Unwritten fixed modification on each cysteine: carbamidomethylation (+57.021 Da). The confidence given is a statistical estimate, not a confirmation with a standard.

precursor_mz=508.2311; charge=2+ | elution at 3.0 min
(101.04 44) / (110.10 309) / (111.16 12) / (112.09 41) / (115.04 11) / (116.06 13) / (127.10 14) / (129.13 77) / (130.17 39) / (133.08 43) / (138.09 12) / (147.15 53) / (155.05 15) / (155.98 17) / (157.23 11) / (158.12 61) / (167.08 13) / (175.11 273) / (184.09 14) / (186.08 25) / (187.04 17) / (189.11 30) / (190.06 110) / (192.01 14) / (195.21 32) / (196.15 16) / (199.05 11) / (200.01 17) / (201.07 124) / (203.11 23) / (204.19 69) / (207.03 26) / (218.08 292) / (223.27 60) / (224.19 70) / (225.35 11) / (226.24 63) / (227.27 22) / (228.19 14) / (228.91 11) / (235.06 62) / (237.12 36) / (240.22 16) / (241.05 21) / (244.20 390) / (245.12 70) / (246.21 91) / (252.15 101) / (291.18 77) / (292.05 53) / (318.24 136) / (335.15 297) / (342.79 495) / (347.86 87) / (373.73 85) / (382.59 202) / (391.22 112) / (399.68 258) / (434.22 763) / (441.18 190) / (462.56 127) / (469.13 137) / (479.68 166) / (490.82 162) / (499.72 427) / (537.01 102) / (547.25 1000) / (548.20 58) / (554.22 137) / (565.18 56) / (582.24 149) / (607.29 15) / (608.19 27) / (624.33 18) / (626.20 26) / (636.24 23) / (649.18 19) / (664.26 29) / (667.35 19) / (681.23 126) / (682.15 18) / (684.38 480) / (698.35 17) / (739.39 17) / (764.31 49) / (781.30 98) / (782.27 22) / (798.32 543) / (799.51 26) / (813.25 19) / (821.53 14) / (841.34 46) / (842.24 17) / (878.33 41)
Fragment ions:
y1	175.11
y2	335.15
y3	434.22
y4	547.25
y5	684.38
y5^2	342.79
y6	798.32
y6^2	399.68
y7^2	479.68
b2	218.08
b4	469.13
b5	582.24
b6	681.23
b7	841.34
y1-NH3	158.12
y6-NH3	781.30
b2-NH3	201.07
b5-NH3	565.18
b6-NH3	664.26
a2	190.06
a4	441.18
a5	554.22
Imm-H	110.10
y4 iso1	548.20
b6 iso1	682.15
y6-NH3 iso1	782.27
y6 iso1	799.51
b7 iso1	842.24
Candidate: GCNHLVCR, 0.99
Mods: only the fixed ones
Chemical formula: C39H66N16O12S2
Theoretical neutral mass: 1014.4488 Da
Precursor error: -1.1 ppm
Bonds covered: 7 of 7
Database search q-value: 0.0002
Order taken from the database: none

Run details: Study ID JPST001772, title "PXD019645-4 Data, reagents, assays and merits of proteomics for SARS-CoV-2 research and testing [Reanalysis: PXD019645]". Peptides were produced with trypsin as the protease. The peptides were measured on Orbitrap Fusion Lumos. Expect fragment mass errors of up to 0.5 m/z.